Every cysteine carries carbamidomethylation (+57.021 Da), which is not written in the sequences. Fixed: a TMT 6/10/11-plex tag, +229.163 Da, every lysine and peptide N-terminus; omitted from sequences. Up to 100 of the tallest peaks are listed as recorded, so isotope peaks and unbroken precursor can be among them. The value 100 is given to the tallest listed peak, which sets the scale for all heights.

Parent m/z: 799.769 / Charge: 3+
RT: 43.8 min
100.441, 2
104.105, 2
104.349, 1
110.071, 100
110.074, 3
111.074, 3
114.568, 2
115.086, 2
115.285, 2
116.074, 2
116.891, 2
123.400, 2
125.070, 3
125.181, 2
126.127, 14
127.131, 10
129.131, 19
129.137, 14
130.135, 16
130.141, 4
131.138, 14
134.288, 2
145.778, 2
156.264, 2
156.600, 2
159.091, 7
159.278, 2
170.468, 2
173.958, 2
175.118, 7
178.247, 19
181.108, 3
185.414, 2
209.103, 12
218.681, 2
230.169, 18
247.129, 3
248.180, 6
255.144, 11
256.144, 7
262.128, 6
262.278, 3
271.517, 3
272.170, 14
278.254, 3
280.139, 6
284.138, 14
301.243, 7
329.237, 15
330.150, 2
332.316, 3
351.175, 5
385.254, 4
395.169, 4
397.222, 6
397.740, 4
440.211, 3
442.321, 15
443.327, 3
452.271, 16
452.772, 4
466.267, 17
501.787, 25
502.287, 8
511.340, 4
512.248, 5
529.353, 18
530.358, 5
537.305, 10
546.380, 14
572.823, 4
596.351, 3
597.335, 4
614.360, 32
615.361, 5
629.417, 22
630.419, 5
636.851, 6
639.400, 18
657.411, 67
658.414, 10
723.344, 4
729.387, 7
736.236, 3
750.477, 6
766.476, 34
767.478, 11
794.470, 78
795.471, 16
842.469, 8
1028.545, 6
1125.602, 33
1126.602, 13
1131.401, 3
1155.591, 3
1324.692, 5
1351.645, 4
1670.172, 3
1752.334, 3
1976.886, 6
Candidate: VLSQHHAAAQPWIN(deam)QTIPR
Reliability: confident, 99%
Mods: deamidation on N14
Molecular formula: C105[13C]4H170N31[15N]O29
Intensity explained: 83%
Backbone bonds with an ion: 17 of 18
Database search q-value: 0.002
Protein match: Major facilitator superfamily domain-containing protein 4A (Mfsd4a, Q6PDC8)
Protein positions: 187-205
Residues whose order the peaks leave open: Q15-T16
Peak annotations: imm(H) at 110.071; imm(H) M+1 at 111.074; tag reporter at 126.127; tag reporter at 127.131; tag reporter at 129.131; tag reporter at 129.137; tag reporter at 130.135; tag reporter at 130.141; tag reporter at 131.138; imm(W) at 159.091; y1 at 175.118; internal-HA-CO at 181.108; internal-HA at 209.103; intact tag at 230.169; y2-NH3 at 255.144; internal-PW-CO at 256.144; y2 at 272.170; internal-HAA at 280.139; internal-PW at 284.138; a1 at 301.243; b1 at 329.237; internal-HAAA at 351.175; y3 at 385.254; internal-PWI at 397.222; b5^2 at 397.740; b2 at 442.321; b2 M+1 at 443.327; b6^2 at 466.267; b7^2 at 501.787; b7^2 M+1 at 502.287; b3-H2O at 511.340; internal-PWIN(deam) at 512.248; b3 at 529.353; b3 M+1 at 530.358; b8^2 at 537.305; b9^2 at 572.823; y5-H2O at 596.351; y5-NH3 at 597.335; y5 at 614.360; y5 M+1 at 615.361; a4 at 629.417; a4 M+1 at 630.419; b10^2 at 636.851; b4-H2O at 639.400; b4 at 657.411; b4 M+1 at 658.414; y6 at 729.387; a5 at 766.476; a5 M+1 at 767.478; b5 at 794.470; b5 M+1 at 795.471; y7 at 842.469; y8 at 1028.545; y9 at 1125.602; y9 M+1 at 1126.602; y11 at 1324.692

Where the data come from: Sample: Mus musculus. The study asks whether the schizophrenia-associated A391T variant of the manganese transporter SLC39A8 changes protein N-glycosylation in the brain, using homozygous knock-in mice compared with wild type. Cortex N-glycopeptides from several mice were enriched, TMT-labelled, pooled and fractionated by high-pH reversed phase. These runs are fractions of one multiplexed pool. Digest: trypsin. The mass spectrometer used was Orbitrap Fusion Lumos, with HCD as the fragmentation method.